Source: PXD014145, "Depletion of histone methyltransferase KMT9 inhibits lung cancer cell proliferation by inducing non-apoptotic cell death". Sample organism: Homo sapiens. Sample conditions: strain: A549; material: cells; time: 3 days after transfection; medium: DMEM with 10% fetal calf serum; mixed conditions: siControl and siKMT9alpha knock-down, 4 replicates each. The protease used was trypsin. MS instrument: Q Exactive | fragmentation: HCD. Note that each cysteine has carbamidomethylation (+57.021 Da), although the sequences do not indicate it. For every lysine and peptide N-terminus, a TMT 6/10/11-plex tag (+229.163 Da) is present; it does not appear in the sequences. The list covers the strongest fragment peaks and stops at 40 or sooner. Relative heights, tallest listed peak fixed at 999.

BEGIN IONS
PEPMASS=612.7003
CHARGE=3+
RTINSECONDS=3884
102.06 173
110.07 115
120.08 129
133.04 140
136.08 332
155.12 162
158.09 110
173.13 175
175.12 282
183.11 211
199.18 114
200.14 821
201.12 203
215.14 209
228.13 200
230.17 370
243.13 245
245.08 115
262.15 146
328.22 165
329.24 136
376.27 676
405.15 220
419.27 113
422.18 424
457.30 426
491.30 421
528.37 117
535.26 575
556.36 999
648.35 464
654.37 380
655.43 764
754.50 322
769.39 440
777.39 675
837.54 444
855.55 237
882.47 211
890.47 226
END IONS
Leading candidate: VQVVVTVLDYDK (99%)
PTMs: only the fixed ones; Chemical formula: C79[13C]8H144N16[15N]2O24; Monoisotopic mass: 1835.0810 Da; Bond coverage: 11 of 11; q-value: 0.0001
Annotated peaks: 136.08 is imm(Y), 173.13 is internal VT-CO, 183.11 is internal VT-H2O, 200.14 is internal QV-CO, 201.12 is internal VT, 228.13 is internal QV, 230.17 is intact tag, 329.24 is b1, 376.27 is y1, 457.30 is b2, 491.30 is y2, 528.37 is a3, 556.36 is b3, 654.37 is y3, 655.43 is b4, 754.50 is b5, 769.39 is y4, 837.54 is b6-H2O, 855.55 is b6, 882.47 is y5